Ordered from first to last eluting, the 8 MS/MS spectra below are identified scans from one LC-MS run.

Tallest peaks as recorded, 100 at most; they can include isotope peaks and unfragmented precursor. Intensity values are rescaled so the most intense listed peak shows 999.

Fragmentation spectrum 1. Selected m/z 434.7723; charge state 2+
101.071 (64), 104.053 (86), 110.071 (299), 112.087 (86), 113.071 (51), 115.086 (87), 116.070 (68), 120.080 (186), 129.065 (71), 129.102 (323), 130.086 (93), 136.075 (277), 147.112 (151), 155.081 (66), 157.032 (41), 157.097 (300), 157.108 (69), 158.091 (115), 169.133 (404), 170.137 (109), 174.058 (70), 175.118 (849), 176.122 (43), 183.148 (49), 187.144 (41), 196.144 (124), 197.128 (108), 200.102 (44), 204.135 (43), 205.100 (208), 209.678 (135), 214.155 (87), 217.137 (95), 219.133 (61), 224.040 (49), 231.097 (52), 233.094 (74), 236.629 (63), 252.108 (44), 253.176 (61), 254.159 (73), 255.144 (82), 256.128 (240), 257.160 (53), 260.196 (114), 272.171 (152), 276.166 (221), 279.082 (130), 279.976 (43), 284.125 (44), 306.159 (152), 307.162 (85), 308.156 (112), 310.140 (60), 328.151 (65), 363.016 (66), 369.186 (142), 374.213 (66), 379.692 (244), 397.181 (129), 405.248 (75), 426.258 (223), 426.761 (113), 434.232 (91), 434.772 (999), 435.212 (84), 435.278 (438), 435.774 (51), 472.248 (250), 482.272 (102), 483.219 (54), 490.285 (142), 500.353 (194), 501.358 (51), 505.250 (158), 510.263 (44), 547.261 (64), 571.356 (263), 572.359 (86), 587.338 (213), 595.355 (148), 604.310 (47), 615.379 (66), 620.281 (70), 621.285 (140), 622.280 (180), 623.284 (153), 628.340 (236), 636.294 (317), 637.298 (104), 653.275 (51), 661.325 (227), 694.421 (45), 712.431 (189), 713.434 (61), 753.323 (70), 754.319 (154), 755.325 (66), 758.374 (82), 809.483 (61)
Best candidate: RPDLIVR, firm, 99%
Mods: none; Share of listed intensity explained: 26%; Bond coverage: 6 of 6
Fragment assignments:
  434.77 prec²⁺
  175.12 y1
  426.26 prec-NH3²⁺
  500.35 y4
  712.43 y6
  595.36 b5
  369.19 b3
  158.09 y1-NH3
  426.76 prec-NH3²⁺ 13C
  482.27 b4
  112.09 immonium R-NH3
  254.16 b2
  157.11 y1-H2O
  615.38 y5
  713.43 y6 13C
  257.16 y2-NH3
  501.36 y4 13C
  694.42 b6
  176.12 y1 13C

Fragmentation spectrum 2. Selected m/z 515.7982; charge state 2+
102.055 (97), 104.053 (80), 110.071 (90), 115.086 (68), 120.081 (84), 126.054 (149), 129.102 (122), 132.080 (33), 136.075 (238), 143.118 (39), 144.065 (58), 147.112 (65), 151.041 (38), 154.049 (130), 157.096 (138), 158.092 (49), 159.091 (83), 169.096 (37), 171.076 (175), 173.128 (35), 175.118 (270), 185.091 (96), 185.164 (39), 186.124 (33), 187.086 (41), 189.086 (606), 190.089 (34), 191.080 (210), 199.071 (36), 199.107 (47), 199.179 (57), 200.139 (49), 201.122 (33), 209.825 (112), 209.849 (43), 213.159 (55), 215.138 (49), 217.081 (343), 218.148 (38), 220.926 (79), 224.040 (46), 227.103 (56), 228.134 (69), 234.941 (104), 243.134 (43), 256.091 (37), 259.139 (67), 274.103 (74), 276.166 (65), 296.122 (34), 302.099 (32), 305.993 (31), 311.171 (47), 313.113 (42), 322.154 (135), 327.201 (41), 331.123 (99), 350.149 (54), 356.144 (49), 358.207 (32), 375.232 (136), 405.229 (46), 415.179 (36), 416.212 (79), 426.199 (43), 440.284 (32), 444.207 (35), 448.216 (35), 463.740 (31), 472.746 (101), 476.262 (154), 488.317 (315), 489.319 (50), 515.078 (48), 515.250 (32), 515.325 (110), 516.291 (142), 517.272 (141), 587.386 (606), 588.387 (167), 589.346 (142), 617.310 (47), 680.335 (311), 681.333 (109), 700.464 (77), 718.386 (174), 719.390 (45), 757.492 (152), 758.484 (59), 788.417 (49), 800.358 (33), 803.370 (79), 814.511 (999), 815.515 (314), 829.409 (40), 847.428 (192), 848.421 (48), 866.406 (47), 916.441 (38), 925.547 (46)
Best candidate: SEGGIVLVTR, firm, 99%
Mods: none; Share of listed intensity explained: 49%; Bond coverage: 8 of 9
Fragment assignments:
  814.51 y8
  189.09 a2
  587.39 y5
  217.08 b2
  488.32 y4
  815.52 y8 13C
  175.12 y1
  588.39 y5 13C
  757.49 y7
  375.23 y3
  331.12 b4
  102.06 immonium E
  416.21 a5
  700.46 y6
  274.10 b3
  228.13 GGI internal
  259.14 y2-NH3
  276.17 y2
  213.16 IV internal
  489.32 y4 13C
  158.09 y1-NH3
  925.55 y9-H2O
  426.20 b5-H2O
  313.11 b4-H2O
  327.20 GGIV internal
  185.16 IV-CO internal
  256.09 b3-H2O
  199.07 b2-H2O
  444.21 b5
  173.13 VT-CO internal
  190.09 a2 13C
  201.12 VT internal
  358.21 y3-NH3
Probably co-isolated: SPEELAVMR/2 at m/z 516.26, with b2 185.09, y3 405.23, y4 476.26, y5 589.35, y6 718.39, y7 847.43

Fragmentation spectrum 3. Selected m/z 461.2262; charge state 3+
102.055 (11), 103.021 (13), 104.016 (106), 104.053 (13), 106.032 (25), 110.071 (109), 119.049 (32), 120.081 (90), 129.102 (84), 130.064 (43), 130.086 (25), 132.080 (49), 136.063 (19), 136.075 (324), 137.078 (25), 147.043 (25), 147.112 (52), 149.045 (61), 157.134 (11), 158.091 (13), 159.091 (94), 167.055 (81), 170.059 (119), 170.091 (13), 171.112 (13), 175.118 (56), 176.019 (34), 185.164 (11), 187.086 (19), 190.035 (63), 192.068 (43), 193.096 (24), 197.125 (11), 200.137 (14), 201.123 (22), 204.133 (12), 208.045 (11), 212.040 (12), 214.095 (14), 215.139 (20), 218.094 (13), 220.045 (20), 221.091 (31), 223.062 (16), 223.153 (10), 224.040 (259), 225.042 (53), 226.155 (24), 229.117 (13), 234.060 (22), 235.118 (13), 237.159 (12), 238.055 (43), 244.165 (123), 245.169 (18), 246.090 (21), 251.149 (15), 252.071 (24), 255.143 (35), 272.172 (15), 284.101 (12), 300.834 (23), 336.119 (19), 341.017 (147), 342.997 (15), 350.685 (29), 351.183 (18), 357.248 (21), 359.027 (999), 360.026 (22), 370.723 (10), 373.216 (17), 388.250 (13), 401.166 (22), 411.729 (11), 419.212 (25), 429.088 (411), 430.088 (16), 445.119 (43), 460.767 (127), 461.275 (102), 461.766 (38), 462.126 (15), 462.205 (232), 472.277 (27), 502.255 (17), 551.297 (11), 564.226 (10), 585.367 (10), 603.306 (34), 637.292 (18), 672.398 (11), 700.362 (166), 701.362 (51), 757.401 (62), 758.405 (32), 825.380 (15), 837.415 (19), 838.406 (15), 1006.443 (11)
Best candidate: WNMLHPTETPR, good, 90%
Mods: none; Share of listed intensity explained: 13%; Bond coverage: 7 of 10
Fragment assignments:
  700.36 y6
  110.07 immonium H
  159.09 immonium W
  175.12 y1
  701.36 y6 13C
  255.14 y2-NH3
  603.31 y5
  350.69 y6²⁺
  419.21 y7²⁺
  837.42 y7
  351.18 y6²⁺ 13C
  502.26 y4
  373.22 y3
  272.17 y2
  104.05 immonium M
  158.09 y1-NH3
  284.10 b2-NH3
  102.06 immonium E
Probably co-isolated: YGDIDLPK/2 at m/z 460.74, with y1 147.11, b2 221.09, y2 244.17, b3 336.12, y3 357.25, y4 472.28, b5 564.23, y7 757.40

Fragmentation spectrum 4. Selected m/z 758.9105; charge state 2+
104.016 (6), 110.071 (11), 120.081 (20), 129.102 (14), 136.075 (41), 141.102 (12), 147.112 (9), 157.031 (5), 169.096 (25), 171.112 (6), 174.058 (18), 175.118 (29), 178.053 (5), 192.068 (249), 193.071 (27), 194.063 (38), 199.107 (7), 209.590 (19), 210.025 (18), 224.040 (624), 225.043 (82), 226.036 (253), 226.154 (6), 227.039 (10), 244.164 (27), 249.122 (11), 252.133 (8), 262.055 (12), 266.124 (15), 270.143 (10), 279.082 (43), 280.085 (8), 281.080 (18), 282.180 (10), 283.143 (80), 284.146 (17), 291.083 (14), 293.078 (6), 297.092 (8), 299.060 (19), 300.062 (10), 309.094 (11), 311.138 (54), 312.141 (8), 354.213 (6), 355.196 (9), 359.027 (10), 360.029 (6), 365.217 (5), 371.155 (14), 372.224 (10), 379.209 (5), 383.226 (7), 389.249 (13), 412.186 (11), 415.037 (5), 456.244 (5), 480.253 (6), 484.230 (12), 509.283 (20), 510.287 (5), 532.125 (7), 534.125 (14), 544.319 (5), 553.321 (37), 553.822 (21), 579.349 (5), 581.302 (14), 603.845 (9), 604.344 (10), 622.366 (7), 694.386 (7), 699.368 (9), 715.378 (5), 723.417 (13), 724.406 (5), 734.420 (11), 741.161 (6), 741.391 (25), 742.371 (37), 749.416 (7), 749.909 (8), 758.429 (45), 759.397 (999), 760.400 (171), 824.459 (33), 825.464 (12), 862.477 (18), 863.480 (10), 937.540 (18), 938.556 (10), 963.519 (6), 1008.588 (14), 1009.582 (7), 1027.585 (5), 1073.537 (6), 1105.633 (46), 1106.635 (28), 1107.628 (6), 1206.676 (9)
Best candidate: YFTPALTTIHQPK, firm, 99%
Mods: none; Share of listed intensity explained: 18%; Bond coverage: 11 of 12
Fragment assignments:
  283.14 a2
  311.14 b2
  1105.63 y10
  136.08 immonium Y
  553.32 y10²⁺
  824.46 y7
  1106.64 y10 13C
  244.16 y2
  553.82 y10²⁺ 13C
  120.08 immonium F
  509.28 y4
  937.54 y8
  284.15 a2 13C
  1008.59 y9
  129.10 y1-H2O
  723.42 y6
  825.46 y7 13C
  110.07 immonium H
  412.19 b3
  270.14 TPA internal
  282.18 PAL internal
  372.22 y3
  604.34 y11²⁺ 13C
  1206.68 y11
  147.11 y1
  355.20 y3-NH3
  603.85 y11²⁺
  252.13 TPA-H2O internal
  312.14 b2 13C
  749.91 prec-H2O²⁺
  622.37 y5
  383.23 TPAL internal
  480.25 TIHQ internal
  226.15 y2-H2O
  354.21 y3-H2O
  510.29 y4 13C
  544.32 y10-H2O²⁺
  379.21 IHQ internal

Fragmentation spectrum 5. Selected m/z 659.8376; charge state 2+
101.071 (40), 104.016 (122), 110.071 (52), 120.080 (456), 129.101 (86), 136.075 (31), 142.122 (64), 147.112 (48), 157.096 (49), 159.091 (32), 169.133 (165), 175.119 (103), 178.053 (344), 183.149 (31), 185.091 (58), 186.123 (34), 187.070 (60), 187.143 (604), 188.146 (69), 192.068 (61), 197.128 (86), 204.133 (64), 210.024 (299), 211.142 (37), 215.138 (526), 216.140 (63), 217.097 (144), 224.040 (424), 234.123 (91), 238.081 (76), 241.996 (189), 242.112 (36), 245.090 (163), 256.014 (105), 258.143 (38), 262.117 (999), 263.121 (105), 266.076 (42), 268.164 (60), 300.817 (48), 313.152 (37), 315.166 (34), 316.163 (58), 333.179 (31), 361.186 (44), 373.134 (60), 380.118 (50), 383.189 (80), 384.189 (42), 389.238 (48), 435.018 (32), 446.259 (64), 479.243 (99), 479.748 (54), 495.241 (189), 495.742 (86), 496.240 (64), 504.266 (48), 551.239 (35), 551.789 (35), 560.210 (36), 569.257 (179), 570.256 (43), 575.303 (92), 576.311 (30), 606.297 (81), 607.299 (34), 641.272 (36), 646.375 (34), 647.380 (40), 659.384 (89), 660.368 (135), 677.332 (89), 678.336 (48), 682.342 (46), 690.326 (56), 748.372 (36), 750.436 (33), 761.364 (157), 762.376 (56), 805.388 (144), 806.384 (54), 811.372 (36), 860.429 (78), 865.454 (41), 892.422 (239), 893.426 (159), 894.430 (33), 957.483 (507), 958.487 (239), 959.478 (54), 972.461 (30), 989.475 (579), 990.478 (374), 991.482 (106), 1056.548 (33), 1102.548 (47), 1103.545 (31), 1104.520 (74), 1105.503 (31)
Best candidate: LTDDDLTVIEGK, good, 95%
Mods: none; Share of listed intensity explained: 15%; Bond coverage: 6 of 11
Fragment assignments:
  187.14 a2
  215.14 b2
  197.13 b2-H2O
  129.10 y1-H2O
  188.15 a2 13C
  204.13 y2
  446.26 y4
  216.14 b2 13C
  147.11 y1
  646.38 y6
  186.12 y2-H2O
  315.17 y3-H2O
  333.18 y3
Probably co-isolated: FNVPVADADIEK/2 at m/z 659.34, with b2 262.12, b3 361.19, y3 389.24, y4 504.27, y5 575.30, y6 690.33, y7 761.36, y8 860.43, y9 957.48, y10 1056.55

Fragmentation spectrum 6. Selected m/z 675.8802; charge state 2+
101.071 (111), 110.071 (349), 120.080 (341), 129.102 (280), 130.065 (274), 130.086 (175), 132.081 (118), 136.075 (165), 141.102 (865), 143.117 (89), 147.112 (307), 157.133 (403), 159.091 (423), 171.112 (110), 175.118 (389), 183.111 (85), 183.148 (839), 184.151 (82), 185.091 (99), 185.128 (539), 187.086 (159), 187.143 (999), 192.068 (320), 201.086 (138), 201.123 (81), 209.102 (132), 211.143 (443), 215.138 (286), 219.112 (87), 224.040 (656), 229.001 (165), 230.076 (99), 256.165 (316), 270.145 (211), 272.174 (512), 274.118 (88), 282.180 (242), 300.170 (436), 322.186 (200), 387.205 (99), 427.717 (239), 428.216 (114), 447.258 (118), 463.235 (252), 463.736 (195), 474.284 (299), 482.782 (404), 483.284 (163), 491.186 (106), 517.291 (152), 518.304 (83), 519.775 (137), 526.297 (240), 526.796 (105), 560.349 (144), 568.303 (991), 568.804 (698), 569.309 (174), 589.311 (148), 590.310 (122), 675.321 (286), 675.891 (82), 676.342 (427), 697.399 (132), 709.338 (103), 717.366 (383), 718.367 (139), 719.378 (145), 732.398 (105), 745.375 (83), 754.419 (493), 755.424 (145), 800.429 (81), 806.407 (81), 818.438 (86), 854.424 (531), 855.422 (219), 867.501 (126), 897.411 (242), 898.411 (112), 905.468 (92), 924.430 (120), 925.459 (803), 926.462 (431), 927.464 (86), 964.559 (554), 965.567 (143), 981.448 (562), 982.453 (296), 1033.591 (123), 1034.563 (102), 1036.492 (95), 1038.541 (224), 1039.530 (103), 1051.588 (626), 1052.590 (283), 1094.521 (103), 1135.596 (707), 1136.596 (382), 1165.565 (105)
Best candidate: IWSPIGHLNSVK, firm, 99%
Mods: none; Share of listed intensity explained: 25%; Bond coverage: 8 of 11
Fragment assignments:
  1051.59 y10
  964.56 y9
  272.17 a2
  754.42 y7
  300.17 b2
  159.09 immonium W
  482.78 y9²⁺
  110.07 immonium H
  147.11 y1
  1052.59 y10 13C
  129.10 y1-H2O
  526.30 y10²⁺
  130.09 y1-NH3
  483.28 y9²⁺ 13C
  517.29 y10-H2O²⁺
  755.42 y7 13C
  560.35 y5
  965.57 y9 13C
  697.40 y6
  867.50 y8
  1033.59 y10-H2O
  447.26 y4
  526.80 y10²⁺ 13C
  1034.56 y10-NH3
  387.21 b3
  518.30 PIGHL internal

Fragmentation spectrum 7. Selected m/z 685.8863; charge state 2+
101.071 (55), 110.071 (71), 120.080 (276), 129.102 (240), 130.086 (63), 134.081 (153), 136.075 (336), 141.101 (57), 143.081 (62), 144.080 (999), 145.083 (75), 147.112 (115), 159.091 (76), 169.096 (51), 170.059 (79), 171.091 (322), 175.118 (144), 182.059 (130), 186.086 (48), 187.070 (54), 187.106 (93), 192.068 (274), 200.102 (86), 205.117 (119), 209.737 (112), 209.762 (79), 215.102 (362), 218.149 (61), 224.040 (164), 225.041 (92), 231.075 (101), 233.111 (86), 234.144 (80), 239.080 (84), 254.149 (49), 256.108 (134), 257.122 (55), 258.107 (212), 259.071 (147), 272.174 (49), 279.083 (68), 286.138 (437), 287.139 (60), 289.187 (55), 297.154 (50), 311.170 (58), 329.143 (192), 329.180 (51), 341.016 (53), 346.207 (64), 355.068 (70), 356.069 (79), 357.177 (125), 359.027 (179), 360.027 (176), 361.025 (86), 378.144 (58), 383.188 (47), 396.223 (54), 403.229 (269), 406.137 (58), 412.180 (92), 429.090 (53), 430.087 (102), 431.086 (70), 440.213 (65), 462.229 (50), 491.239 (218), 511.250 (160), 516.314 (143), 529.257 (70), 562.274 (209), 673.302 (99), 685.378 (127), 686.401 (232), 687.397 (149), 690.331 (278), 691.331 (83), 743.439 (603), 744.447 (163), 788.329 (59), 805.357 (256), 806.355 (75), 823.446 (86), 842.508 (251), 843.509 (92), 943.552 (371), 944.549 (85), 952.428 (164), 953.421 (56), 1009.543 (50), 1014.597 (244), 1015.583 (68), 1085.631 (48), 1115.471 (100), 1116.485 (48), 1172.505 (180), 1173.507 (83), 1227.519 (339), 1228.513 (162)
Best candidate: VDAAATVGGLLGGAAK, firm, 99%
Mods: none; Share of listed intensity explained: 35%; Bond coverage: 12 of 15
Fragment assignments:
  743.44 y9
  286.14 b3
  943.55 y11
  215.10 b2
  403.23 y5
  842.51 y10
  1014.60 y12
  129.10 y1-H2O
  258.11 DAA internal
  329.14 DAAA internal
  744.45 y9 13C
  511.25 b6-H2O
  516.31 y6
  357.18 b4
  147.11 y1
  187.11 a2
  843.51 y10 13C
  200.10 GAA internal
  944.55 y11 13C
  529.26 b6
  346.21 y4
  130.09 y1-NH3
  218.15 y2
  287.14 b3 13C
  289.19 y3
  257.12 GGAA internal
  329.18 y4-NH3
  1085.63 y13
  186.09 GGA internal

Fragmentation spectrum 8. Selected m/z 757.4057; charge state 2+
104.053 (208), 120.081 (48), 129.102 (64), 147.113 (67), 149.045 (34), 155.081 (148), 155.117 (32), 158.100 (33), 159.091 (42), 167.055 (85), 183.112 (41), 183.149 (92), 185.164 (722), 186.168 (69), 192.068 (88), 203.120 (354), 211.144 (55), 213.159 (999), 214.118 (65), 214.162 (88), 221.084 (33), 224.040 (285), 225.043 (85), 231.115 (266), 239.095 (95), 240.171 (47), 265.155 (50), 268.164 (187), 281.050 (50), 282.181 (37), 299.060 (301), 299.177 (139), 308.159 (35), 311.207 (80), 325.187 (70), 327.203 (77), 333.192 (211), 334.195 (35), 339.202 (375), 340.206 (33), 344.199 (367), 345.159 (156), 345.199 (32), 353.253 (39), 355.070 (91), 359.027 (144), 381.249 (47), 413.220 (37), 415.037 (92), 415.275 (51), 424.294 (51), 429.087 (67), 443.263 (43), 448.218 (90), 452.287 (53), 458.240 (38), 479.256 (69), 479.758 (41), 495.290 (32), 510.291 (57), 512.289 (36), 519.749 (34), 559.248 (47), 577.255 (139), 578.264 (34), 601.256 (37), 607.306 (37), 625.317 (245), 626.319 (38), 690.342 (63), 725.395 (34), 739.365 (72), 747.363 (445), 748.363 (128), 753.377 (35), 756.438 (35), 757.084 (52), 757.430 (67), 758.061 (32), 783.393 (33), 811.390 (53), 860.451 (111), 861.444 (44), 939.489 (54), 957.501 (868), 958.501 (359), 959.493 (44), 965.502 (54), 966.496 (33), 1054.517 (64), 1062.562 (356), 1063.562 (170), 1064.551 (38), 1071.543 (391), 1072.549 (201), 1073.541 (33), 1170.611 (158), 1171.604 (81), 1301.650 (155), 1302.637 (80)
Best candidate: LVMVNPIGLEDWK, firm, 99%
Mods: none; Share of listed intensity explained: 65%; Bond coverage: 11 of 12
Fragment assignments:
  213.16 b2
  957.50 y8
  185.16 a2
  747.36 y6
  1071.54 y9
  344.20 b3
  958.50 y8 13C
  203.12 VM-CO internal
  231.12 VM internal
  625.32 PIGLED internal
  333.19 y2
  104.05 immonium M
  1072.55 y9 13C
  268.16 PIG internal
  1170.61 y10
  345.16 MVN internal
  1301.65 y11
  577.26 y4
  748.36 y6 13C
  860.45 y7
  183.15 PI-CO internal
  448.22 y3
  214.16 b2 13C
  1171.60 y10 13C
  325.19 NPI internal
  186.17 a2 13C
  479.26 y8²⁺
  147.11 y1
  214.12 VN internal
  1054.52 y9-NH3
  129.10 y1-H2O
  690.34 y5
  510.29 PIGLE internal
  211.14 PI internal
  939.49 y8-H2O
  415.28 a4
  381.25 PIGL internal
  559.25 y4-H2O
  443.26 b4
  159.09 immonium W
  479.76 y8²⁺ 13C
  626.32 PIGLED internal 13C
  334.20 y2 13C
  578.26 y4 13C
  345.20 b3 13C

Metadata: Digestion protease: trypsin. Run on Q Exactive HF.